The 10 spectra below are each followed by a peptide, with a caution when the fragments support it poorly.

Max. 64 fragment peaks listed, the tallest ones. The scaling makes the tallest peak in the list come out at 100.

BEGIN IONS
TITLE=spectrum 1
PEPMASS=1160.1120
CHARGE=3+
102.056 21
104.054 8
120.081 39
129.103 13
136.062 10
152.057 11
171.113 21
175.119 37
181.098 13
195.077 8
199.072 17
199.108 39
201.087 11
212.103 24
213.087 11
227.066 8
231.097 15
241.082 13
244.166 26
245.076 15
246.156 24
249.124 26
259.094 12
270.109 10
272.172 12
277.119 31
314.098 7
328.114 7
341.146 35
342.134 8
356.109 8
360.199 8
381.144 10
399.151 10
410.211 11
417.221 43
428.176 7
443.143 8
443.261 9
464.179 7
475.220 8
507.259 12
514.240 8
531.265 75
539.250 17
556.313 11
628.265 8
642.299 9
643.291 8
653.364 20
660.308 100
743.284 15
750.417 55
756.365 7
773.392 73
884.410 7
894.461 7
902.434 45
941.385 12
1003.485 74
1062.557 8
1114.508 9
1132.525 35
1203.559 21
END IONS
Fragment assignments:
- y1 +R, 175.119
- y2 +A, 246.156
- y3 +N, 360.199
- y4 +G, 417.221
- y5 +N, 531.265
- y6 +E, 660.308
- y7 +I, 773.392
- y8 +E, 902.434
- y9 +T, 1003.485
- y10 +E, 1132.525
- y11 +A, 1203.559
- b2 +FE, 277.119
- b4 +PT, 475.220
- y5-NH3, 514.240
- y6-H2O, 642.299
- y7-NH3, 756.365
- y10-H2O, 1114.508
- a2, 249.124
- internal PT-CO, 171.113
- internal PT-H2O, 181.098
- internal PT, 199.108
- internal AE, 201.087
- internal PN, 212.103
- internal ET-H2O, 213.087
- internal ED-H2O, 227.066
- internal ET, 231.097
- internal EE-H2O, 241.082
- internal ED, 245.076
- internal EE, 259.094
- internal PNE, 341.146
- internal PNES, 428.176
- internal PTPNE, 539.250
- E immonium, 102.056
- M immonium, 104.054
- F immonium, 120.081
Leading candidate: FEPTPNESAEDMEEEDES[Phospho]EAETEIENGNAR 45%; else FEPTPNES[Phospho]AEDMEEEDESEAETEIENGNAR 35%; else FEPT[Phospho]PNESAEDMEEEDESEAETEIENGNAR 10%

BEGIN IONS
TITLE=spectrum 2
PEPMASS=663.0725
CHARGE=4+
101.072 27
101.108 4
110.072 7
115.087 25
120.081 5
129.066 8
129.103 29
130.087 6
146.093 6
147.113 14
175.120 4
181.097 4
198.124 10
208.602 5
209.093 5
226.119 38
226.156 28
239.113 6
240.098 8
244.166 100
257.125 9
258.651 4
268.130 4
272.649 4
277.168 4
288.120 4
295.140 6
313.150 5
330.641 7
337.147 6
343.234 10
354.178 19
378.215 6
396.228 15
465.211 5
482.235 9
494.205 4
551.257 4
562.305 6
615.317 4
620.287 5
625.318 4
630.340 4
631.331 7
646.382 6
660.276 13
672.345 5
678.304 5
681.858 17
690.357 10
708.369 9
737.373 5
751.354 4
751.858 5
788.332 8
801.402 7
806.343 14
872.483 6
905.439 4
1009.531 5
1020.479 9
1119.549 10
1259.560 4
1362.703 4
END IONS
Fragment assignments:
- y1 +K, 147.113
- y2 +P, 244.166
- y3 +V, 343.234
- y6 +SAE, 630.340
- y8 +EL, 872.483
- y9 +H, 1009.531
- y12 +PQQ, 1362.703
- y12 2+, 681.858
- y16 3+, 615.317
- b2 +KP, 226.156
- b4 +ST[Phospho], 494.205
- b7 +PSQ, 806.343
- y1-H2O, 129.103
- y1-NH3, 130.087
- y13-NH3 2+, 737.373
- y14-NH3 2+, 801.402
- b4-H3PO4, 396.228
- b6-H2O, 660.276
- b6-H2O 2+, 330.641
- b7-H3PO4, 708.369
- b7-H2O, 788.332
- a1, 101.108
- internal QP-CO, 198.124
- internal QP, 226.119
- internal QQ, 257.125
- internal SAE, 288.120
- internal PSQ-H2O, 295.140
- internal PSQ, 313.150
- internal QPQ, 354.178
- internal QPQQ, 482.235
- Q immonium, 101.072
- H immonium, 110.072
Leading candidate: KPST[Phospho]PSQPQQQPQQHELSAEVPK 50%; else KPS[Phospho]TPSQPQQQPQQHELSAEVPK 35%

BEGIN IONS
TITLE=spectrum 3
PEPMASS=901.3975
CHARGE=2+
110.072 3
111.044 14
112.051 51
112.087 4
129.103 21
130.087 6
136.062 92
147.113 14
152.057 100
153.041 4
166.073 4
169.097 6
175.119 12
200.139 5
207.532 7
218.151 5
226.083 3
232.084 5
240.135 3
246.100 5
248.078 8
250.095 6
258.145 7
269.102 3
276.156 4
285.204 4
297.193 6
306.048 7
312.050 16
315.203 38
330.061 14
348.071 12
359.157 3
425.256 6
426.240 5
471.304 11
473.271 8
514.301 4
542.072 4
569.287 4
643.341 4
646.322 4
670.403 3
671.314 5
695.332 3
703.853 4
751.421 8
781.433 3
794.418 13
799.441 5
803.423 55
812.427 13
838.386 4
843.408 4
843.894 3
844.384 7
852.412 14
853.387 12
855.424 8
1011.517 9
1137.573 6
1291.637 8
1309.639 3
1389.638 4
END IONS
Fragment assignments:
- y1 +K, 147.113
- y2 +A, 218.151
- y3 +P, 315.203
- y5 +AQ, 514.301
- y6 +E, 643.341
- y8 +PD, 855.424
- b2 +RK, 285.204
- y1-H2O, 129.103
- y1-NH3, 130.087
- y2-H2O, 200.139
- y3-H2O, 297.193
- precursor-H3PO4 2+, 852.412
- R-NH3 immonium, 112.087
Leading candidate: RKAST[Phospho]VGS[Phospho]PDEAQPAK 35%; else RKAS[Phospho]TVGS[Phospho]PDEAQPAK 35%; else RKAS[Phospho]T[Phospho]VGSPDEAQPAK 15%

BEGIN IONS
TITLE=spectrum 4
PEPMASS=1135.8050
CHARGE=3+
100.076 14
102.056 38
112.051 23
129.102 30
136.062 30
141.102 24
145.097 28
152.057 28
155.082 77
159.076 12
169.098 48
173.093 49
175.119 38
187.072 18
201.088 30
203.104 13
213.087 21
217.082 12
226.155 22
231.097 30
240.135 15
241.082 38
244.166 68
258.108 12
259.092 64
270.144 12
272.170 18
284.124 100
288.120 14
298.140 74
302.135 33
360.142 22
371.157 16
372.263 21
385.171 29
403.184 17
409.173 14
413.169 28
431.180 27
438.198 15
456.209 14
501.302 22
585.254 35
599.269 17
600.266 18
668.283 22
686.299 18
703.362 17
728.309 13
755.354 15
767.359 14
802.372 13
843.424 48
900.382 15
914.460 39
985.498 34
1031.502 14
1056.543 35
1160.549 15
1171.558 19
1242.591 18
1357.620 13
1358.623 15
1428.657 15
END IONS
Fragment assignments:
- y2 +PK, 244.166
- y3 +K, 372.263
- y4 +E, 501.302
- y6 +SD, 703.362
- b2 +AT, 173.093
- b3 +E, 302.135
- b4 +E, 431.180
- b6 +PA, 599.269
- b7 +E, 728.309
- y1-H2O, 129.102
- y2-H2O, 226.155
- y8-H3PO4, 843.424
- y9-H3PO4, 914.460
- y10-H3PO4, 985.498
- y11-H3PO4, 1056.543
- y12-H3PO4, 1171.558
- y13-H3PO4, 1242.591
- y14-H3PO4, 1357.620
- y15-H3PO4, 1428.657
- b2-H2O, 155.082
- b3-H2O, 284.124
- b4-H2O, 413.169
- a2, 145.097
- a4, 403.184
- internal PA-CO, 141.102
- internal SA, 159.076
- internal PA, 169.098
- internal AD, 187.072
- internal AE, 201.088
- internal TT, 203.104
- internal TE-H2O, 213.087
- internal ES, 217.082
- internal TE, 231.097
- internal EE-H2O, 241.082
- internal ADA, 258.108
- internal EE, 259.092
- internal AES, 288.120
- internal EPA, 298.140
- internal TEE, 360.142
- internal PAES, 385.171
- internal PAESA, 456.209
- internal PAESAE, 585.254
- E immonium, 102.056
- y14-H3PO4 isotope, 1358.623
Leading candidate: ATEEPAESAETVDTMDTTADADAAAAS[Phospho]SDEKPK 95%

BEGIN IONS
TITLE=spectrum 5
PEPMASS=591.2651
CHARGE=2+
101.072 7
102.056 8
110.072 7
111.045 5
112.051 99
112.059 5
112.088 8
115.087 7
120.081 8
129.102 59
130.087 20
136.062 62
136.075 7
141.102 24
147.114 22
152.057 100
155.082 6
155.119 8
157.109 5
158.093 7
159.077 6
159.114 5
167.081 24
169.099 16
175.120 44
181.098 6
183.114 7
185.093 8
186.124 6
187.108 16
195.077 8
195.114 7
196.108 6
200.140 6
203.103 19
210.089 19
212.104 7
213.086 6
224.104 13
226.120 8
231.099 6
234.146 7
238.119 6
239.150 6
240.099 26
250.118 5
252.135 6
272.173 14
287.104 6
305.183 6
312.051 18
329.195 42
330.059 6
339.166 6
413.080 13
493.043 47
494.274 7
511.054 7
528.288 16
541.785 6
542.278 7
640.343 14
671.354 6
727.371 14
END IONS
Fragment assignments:
- y1 +R, 175.120
- y2 +P, 272.173
- y3 +G, 329.195
- y6 +PVD, 640.343
- y7 +S, 727.371
- b2 +SV, 187.108
- y1-H2O, 157.109
- y1-NH3, 158.093
- b2-H2O, 169.099
- a2, 159.114
- precursor-H3PO4 2+, 542.278
- R-NH3 immonium, 112.088
Leading candidate: SVS[Phospho]TSPVDGPR 55%; else SVST[Phospho]SPVDGPR 35%; else SVSTS[Phospho]PVDGPR 5%; else S[Phospho]VSTSPVDGPR 5%

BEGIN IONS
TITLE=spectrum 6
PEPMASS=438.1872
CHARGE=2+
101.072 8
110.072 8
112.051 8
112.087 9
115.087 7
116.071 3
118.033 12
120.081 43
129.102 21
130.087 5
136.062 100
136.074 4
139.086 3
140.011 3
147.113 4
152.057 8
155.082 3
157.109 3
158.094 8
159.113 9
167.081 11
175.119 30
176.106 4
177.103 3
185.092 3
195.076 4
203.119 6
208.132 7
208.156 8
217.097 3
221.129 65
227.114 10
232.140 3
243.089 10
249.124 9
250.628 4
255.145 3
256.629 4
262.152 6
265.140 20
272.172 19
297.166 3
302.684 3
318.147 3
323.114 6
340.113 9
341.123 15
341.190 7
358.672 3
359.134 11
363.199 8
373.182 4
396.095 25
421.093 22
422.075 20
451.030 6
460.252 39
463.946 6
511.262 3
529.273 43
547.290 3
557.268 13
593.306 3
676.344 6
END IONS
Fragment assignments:
- y1 +R, 175.119
- y2 +S, 262.152
- y3 +T, 363.199
- y4 +P, 460.252
- b2 +TF, 249.124
- y1-H2O, 157.109
- y1-NH3, 158.094
- y5-H3PO4, 529.273
- y5-H3PO4 2+, 265.140
- y6-H3PO4, 676.344
- b3-H3PO4, 318.147
- a2, 221.129
- R-NH3 immonium, 112.087
- F immonium, 120.081
Leading candidate: TFS[Phospho]PTSR 99%

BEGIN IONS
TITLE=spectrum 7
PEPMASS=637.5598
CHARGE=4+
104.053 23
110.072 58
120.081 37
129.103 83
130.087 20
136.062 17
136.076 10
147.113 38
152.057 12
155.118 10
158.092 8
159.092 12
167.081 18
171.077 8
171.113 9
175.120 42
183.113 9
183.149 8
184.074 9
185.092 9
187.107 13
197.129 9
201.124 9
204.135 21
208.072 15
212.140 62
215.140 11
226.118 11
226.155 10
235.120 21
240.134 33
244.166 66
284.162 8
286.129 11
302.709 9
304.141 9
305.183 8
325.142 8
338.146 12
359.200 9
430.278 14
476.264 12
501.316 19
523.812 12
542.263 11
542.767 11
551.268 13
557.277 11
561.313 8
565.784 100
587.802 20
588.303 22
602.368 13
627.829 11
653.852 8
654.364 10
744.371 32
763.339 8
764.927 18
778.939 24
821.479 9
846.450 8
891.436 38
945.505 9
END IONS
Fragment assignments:
- y1 +R, 175.120
- y4 +ALA, 430.278
- y5 +A, 501.316
- y6 +T, 602.368
- y15 2+, 764.927
- y16 2+ +I, 821.479
- b4 2+, 184.074
- y1-NH3, 158.092
- H immonium, 110.072
Leading candidate: HGDGSTS[Phospho]PSIAVRPSVDTTTAALAR 60%; else HGDGS[Phospho]TSPSIAVRPSVDTTTAALAR 15%; else HGDGST[Phospho]SPSIAVRPSVDTTTAALAR 10%; else another sequence or form 15%

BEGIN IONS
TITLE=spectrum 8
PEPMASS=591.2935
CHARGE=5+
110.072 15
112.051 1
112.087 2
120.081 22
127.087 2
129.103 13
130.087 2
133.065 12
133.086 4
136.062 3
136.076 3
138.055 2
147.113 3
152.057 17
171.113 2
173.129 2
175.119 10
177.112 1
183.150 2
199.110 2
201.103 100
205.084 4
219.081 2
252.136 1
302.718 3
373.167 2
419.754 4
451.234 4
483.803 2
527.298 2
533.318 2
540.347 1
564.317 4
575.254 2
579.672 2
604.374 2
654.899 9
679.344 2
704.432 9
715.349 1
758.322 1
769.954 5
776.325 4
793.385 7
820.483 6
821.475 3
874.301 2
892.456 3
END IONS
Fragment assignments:
- y1 +R, 175.119
- y7 2+, 419.754
- y8 2+ +K, 483.803
- y9 2+ +L, 540.347
- y10 2+ +Q, 604.374
- y11 2+ +T, 654.899
- y12 2+ +V, 704.432
- y13 2+ +M, 769.954
- y14 2+ +T, 820.483
- y15 3+ +P, 579.672
- b7, 874.301
- y7-NH3, 821.475
- b5-H3PO4, 575.254
- b7-H3PO4, 776.325
- R-NH3 immonium, 112.087
- F immonium, 120.081
Leading candidate: KS[Phospho]FDDSNLGDGPTMVTQLKPNRKPAR 65%; else KSFDDS[Phospho]NLGDGPTMVTQLKPNRKPAR 25%

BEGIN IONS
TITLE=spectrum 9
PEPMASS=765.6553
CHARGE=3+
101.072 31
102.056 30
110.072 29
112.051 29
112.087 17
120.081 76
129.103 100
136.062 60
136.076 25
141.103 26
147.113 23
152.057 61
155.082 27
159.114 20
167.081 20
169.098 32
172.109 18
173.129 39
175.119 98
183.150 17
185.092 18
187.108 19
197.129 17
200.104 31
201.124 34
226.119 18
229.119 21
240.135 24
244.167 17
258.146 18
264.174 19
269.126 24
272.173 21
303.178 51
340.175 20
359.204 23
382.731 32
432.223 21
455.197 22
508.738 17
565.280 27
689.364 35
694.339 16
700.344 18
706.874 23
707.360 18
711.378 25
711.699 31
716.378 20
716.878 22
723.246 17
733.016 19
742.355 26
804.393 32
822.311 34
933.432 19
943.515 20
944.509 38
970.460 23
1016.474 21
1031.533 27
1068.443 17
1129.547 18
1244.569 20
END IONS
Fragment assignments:
- y1 +R, 175.119
- y2 +Q, 303.178
- y3 +E, 432.223
- y5 +EK, 689.364
- y6 +D, 804.393
- y7 +E, 933.432
- b9, 1068.443
- y8-H3PO4, 1016.474
- y8-H3PO4 2+, 508.738
- y9-H3PO4, 1129.547
- y9-H3PO4 2+, 565.280
- y10-H3PO4, 1244.569
- b3-H3PO4, 340.175
- b4-H3PO4, 455.197
- b6-H2O, 723.246
- b7-H3PO4, 742.355
- b7-H2O, 822.311
- b9-H3PO4, 970.460
- Q immonium, 101.072
- E immonium, 102.056
- R-NH3 immonium, 112.087
Leading candidate: RNS[Phospho]DTSVLDLT[Phospho]EDEKEQR 95%

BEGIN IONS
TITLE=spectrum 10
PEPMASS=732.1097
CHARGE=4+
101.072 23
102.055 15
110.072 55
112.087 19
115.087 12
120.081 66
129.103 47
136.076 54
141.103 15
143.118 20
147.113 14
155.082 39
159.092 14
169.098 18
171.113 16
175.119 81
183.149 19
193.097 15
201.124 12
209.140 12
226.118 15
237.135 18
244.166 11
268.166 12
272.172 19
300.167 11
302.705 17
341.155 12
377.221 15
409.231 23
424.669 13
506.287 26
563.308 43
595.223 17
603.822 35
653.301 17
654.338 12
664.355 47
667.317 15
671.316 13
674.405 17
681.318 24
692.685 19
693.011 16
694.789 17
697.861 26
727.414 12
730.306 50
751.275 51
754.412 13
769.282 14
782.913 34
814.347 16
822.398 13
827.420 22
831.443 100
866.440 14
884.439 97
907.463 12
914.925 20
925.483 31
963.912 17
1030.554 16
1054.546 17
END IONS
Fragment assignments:
- y1 +R, 175.119
- y11 2+, 603.822
- y12 2+ +T, 654.338
- y13 2+ +S, 697.861
- y14 2+ +I, 754.412
- y15 2+ +G, 782.913
- y16 2+ +P, 831.443
- y18 2+ +ST, 925.483
- y20 2+ +PI, 1030.554
- b5, 595.223
- b7 +SS, 769.282
- b13 2+, 681.318
- b3-H3PO4, 341.155
- b7-H3PO4, 671.316
- b7-H2O, 751.275
- b8-H2O 2+, 424.669
- internal PGI, 268.166
- E immonium, 102.055
- H immonium, 110.072
- R-NH3 immonium, 112.087
Leading candidate: RDS[Phospho]GVSSPPISTPGISTPGTESPHGLRR 85%; else another sequence or form 15%

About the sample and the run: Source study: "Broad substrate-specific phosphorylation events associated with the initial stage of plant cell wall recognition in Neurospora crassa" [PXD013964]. The biological material was derived from Neurospora crassa. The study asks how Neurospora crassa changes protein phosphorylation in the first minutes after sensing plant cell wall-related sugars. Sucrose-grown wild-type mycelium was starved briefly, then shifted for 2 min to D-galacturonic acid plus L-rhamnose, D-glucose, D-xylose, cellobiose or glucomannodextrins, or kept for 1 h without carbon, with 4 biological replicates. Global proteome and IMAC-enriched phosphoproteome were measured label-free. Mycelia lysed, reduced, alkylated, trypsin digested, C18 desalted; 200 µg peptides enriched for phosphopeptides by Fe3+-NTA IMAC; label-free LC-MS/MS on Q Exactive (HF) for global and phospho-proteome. Cleaved with trypsin.